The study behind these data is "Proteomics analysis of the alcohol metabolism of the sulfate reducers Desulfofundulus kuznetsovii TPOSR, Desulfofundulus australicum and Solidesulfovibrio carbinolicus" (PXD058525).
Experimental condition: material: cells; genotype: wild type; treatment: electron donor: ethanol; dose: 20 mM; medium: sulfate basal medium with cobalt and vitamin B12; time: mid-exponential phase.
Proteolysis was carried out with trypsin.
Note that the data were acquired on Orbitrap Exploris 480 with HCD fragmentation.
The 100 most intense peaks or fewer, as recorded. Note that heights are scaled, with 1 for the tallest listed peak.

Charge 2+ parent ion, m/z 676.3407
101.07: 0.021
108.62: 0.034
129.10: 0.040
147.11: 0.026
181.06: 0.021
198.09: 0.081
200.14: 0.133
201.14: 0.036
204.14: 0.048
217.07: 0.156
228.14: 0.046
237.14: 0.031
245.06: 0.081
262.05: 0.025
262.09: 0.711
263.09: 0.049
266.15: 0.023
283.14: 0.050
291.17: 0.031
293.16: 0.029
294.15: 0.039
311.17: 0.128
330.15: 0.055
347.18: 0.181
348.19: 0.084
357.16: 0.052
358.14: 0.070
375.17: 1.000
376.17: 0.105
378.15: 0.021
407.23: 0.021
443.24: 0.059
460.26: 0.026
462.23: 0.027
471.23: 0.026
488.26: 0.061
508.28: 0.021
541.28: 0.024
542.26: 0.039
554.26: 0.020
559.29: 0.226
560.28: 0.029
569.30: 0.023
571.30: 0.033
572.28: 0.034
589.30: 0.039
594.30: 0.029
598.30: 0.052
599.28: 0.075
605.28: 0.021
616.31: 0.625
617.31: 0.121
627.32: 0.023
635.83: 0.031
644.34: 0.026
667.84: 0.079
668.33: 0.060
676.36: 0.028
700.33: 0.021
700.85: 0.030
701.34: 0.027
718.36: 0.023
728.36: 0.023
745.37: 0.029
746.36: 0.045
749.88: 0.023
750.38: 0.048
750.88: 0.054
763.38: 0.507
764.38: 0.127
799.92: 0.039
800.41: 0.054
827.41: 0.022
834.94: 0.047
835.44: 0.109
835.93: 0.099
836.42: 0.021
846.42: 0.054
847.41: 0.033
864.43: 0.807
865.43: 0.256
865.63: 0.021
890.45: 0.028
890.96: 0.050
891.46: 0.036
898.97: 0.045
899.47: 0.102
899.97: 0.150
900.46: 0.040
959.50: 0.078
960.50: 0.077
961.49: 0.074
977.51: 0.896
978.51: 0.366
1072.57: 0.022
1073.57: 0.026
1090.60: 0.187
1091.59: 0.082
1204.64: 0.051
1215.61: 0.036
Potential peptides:
#1 M(ox)NILTFGPNGSGK (prob. 0.99)
Molecular formula: C58H94N16O19S; Explained intensity: 79%; Backbone bonds with an ion: 12 of 12; Protein match: Adenylate kinase (adk, A0A4P6I2T3); Location: 1-13; Observed mass: 1350.667 Da
Annotation:
y1-H2O+	129.10
y1+	147.11
b2-CH4SO+	198.09
internal NI-CO	200.14
internal NI-CO iso1	201.14
y2+	204.14
internal NI	228.14
b2-NH3+	245.06
b2+	262.09
b2+ iso1	263.09
y3+	291.17
b3-CH4SO+	311.17
a3+	347.18
y4+	348.19
b3-H2O+	357.16
b3-NH3+	358.14
b3+	375.17
b3+ iso1	376.17
a4+	460.26
y5+	462.23
b4-NH3+	471.23
b4+	488.26
y6-H2O+	541.28
y6-NH3+	542.26
y6+	559.29
b5-H2O+	571.30
b5-NH3+	572.28
b5+	589.30
y12-NH3++	594.30
y7-H2O+	598.30
y7-NH3+	599.28
y7+	616.31
y7+ iso1	617.31
precursor-CH4SO++	644.34
b6-H2O+	718.36
y8-H2O+	745.37
y8-NH3+	746.36
y8+	763.38
y8+ iso1	764.38
y9-H2O+	846.42
y9-NH3+	847.41
y9+	864.43
y9+ iso1	865.43
b8+	890.45
y10-H2O+	959.50
y10-H2O+ iso1	960.50
y10+	977.51
y10+ iso1	978.51
y11-H2O+	1072.57
y11-NH3+	1073.57
y11+	1090.60
y12+	1204.64